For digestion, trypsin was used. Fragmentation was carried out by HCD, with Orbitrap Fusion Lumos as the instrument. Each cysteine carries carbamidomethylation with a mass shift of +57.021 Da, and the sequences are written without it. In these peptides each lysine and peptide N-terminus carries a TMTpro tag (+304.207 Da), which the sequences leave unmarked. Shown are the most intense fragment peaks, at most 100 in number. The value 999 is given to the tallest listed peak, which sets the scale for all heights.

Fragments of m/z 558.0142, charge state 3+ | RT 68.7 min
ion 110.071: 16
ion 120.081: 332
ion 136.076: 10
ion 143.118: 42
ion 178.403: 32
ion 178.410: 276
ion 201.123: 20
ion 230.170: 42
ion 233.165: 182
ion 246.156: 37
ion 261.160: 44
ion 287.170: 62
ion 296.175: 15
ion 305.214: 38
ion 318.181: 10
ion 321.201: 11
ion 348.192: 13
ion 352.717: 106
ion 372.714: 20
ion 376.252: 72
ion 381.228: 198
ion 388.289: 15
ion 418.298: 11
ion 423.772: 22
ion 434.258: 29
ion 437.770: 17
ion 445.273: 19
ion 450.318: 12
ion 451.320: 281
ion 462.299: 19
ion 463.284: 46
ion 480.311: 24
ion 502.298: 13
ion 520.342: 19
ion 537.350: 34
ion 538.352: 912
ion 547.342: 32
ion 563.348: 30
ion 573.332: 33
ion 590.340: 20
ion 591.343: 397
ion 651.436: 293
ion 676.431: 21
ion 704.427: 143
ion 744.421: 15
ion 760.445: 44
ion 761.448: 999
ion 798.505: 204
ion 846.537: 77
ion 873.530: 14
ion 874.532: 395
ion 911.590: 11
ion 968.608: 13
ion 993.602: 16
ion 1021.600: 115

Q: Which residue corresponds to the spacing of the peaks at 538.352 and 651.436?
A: The peaks are 113.084 apart, matching leucine or isoleucine (L/I) with residue mass 113.084.

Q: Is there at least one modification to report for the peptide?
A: The answer is no.

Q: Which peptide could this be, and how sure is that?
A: ASQLGIFISK
Estimated confidence: near certain, 99%

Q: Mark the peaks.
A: 451.320: y1, 538.352: y2, 651.436: y3, 798.505: y4, 911.590: y5, 968.608: y6, 376.252: b1, 463.284: b2, 591.343: b3, 704.427: b4, 761.448: b5, 874.532: b6, 1021.600: b7, 520.342: y2-H2O, 445.273: b2-H2O, 573.332: b3-H2O, 744.421: b5-NH3, 563.348: a3, 676.431: a4, 846.537: a6, 993.602: a7, 201.123: IS internal, 233.165: IF-CO internal, 261.160: IF internal, 318.181: GIF internal, 348.192: FIS internal, 120.081: imm. F, 305.214: cleaved tag

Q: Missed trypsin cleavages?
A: There are none.

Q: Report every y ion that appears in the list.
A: y1, y2, y3, y4, y5 and y6.